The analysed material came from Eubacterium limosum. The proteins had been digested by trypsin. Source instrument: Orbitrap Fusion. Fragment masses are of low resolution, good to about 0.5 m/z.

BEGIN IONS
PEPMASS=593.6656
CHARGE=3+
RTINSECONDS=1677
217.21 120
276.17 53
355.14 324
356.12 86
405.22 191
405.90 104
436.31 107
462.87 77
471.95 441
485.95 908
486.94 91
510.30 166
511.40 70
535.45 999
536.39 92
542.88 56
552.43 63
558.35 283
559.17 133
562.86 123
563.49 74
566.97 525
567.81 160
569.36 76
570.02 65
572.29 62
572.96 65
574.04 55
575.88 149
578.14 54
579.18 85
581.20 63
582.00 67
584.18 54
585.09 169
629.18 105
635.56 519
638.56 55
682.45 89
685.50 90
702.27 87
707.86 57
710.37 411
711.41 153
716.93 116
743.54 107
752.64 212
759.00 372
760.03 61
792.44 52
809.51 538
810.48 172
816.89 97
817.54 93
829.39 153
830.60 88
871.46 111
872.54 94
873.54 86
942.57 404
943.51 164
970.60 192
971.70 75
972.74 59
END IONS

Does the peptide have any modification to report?
No, none to report.

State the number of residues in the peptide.
The peptide has 17 residues.

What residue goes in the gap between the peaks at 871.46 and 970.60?
Delta = 99.14; match: valine (V) (residue mass 99.07).

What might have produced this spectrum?
RPIVYAGGGVVLSYAEK [secure]

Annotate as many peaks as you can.
y(2): 276.17
y(4): 510.30
y(6): 710.37
y(7): 809.51
y(7)++: 405.22
y(12)++: 575.88
b(9): 871.46
b(9)++: 436.31
b(10): 970.60
b(10)++: 485.95
b(11)++: 535.45
b(13)++: 635.56
b(14)++: 716.93
b(15)++: 752.64
b(16)++: 816.89
y(7)-NH3: 792.44
b(6)-H2O: 682.45
b(15)-H2O++: 743.54
y(4) isotope: 511.40
y(6) isotope: 711.41
y(7) isotope: 810.48
b(10) isotope: 971.70

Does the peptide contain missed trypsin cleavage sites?
Missed cleavages: none.

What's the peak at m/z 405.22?
At m/z 405.22: y(7)++, corresponding to the last 7 residues (VLSYAEK), charge 2+.